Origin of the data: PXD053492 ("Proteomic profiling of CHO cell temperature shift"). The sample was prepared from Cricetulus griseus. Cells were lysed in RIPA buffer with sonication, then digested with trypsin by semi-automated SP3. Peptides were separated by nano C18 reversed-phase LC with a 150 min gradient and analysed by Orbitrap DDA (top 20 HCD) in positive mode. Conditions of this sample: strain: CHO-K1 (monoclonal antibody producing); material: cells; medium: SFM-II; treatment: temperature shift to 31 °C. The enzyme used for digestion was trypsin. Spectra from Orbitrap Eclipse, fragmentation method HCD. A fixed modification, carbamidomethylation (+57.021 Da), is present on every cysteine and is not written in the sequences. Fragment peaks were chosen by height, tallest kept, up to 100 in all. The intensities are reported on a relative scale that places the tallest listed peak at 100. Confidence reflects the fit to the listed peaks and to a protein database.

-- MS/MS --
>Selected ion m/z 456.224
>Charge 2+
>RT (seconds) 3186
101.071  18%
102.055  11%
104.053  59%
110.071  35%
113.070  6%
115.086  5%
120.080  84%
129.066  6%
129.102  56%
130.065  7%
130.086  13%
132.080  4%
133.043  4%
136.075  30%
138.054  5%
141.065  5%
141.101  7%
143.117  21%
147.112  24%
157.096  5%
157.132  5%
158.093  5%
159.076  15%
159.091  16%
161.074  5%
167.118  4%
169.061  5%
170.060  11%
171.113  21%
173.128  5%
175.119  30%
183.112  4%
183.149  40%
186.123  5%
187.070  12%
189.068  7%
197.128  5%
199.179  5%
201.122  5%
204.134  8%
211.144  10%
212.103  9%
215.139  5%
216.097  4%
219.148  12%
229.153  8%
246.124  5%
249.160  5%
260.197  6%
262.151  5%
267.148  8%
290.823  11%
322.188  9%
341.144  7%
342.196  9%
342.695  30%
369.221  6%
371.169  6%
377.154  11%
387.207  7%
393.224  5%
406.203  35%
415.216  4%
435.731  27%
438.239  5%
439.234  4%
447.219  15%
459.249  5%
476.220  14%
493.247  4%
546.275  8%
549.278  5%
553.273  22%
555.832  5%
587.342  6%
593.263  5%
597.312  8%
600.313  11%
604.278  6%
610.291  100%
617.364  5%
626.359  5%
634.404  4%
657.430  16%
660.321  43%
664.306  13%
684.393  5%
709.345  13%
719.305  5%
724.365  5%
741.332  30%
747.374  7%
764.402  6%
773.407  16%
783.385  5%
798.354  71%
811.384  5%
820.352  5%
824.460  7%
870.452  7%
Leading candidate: LGMGFGSSR
Estimated probability: 0.99
PTMs: none; Share of listed intensity explained: 37%; Order taken from the database: G6-S7
Peak identities:
  104.053 Imm-M
  120.080 Imm-F
  143.117 a2
  158.093 y1-NH3
  171.113 b2
  175.119 y1
  262.151 y2
  371.169 y7++
  406.203 y4
  447.219 precursor-H2O++
  553.273 y5
  593.263 y6-NH3
  610.291 y6
  741.332 y7
  798.354 y8